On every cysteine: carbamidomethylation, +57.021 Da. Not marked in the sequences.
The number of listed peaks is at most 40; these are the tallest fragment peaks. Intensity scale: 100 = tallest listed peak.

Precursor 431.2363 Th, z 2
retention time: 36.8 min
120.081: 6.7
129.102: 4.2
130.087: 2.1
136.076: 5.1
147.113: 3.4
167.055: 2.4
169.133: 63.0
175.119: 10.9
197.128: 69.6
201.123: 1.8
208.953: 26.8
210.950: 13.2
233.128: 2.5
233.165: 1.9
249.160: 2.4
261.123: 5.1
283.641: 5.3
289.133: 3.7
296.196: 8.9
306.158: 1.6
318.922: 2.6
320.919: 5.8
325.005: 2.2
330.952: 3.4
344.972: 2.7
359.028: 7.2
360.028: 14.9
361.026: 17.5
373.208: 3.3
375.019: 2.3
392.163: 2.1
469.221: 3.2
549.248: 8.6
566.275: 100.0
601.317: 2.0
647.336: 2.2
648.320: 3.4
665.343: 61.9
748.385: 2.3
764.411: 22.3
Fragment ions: 136.076 imm Y, 169.133 a(2), 175.119 y(1), 197.128 b(2), 233.128 internal PY-CO, 261.123 internal PY, 283.641 y(4)++, 289.133 y(2)-NH3, 296.196 b(3), 306.158 y(2), 392.163 internal PYM, 469.221 y(3), 549.248 y(4)-NH3, 566.275 y(4), 648.320 y(5)-NH3, 665.343 y(5), 764.411 y(6)
Plausible peptides:
1) PVVPYMR (0.99)
PTMs: none | Formula: C40H64N10O9S | Monoisotopic mass: 860.4578 Da | Mass error: +0.2 ppm | Explained intensity: 74% | Bond coverage: 6 of 6 | Protein: Kelch domain-containing protein 3 (KLHDC3, Q9BQ90) | Taxon: Homo sapiens

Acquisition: Organism of origin: Homo sapiens. The technique used to fragment the peptides was HCD.